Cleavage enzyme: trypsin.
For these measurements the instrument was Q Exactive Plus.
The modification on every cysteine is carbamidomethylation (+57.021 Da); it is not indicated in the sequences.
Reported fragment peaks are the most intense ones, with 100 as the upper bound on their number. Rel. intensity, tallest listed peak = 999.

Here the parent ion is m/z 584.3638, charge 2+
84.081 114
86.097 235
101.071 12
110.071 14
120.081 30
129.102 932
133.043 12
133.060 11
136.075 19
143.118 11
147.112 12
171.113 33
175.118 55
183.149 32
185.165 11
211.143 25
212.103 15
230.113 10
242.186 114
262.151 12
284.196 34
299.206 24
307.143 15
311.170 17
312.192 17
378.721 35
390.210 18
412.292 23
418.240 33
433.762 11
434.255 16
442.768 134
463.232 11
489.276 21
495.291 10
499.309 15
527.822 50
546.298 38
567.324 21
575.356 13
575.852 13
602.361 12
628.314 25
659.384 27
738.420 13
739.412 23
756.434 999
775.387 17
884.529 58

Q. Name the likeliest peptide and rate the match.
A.
1) LGLKPIQGVSR: 99%

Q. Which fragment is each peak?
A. 84.081 [immonium K-NH3], 86.097 [immonium L/I], 101.071 [immonium Q], 143.118 [a2], 171.113 [b2], 175.118 [y1], 183.149 [internal PI-CO], 211.143 [internal PI], 242.186 [internal LK], 262.151 [y2], 284.196 [b3], 299.206 [internal GLK], 378.721 [y7^2+], 412.292 [b4], 418.240 [y4], 433.762 [y8-H2O^2+], 434.255 [y8-NH3^2+], 442.768 [y8^2+], 495.291 [internal PIQGV], 499.309 [y9^2+], 527.822 [y10^2+], 546.298 [y5], 575.356 [parent-H2O^2+], 575.852 [parent-NH3^2+], 659.384 [y6], 738.420 [y7-H2O], 739.412 [y7-NH3], 756.434 [y7], 884.529 [y8]

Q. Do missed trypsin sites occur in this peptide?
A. Zero missed sites.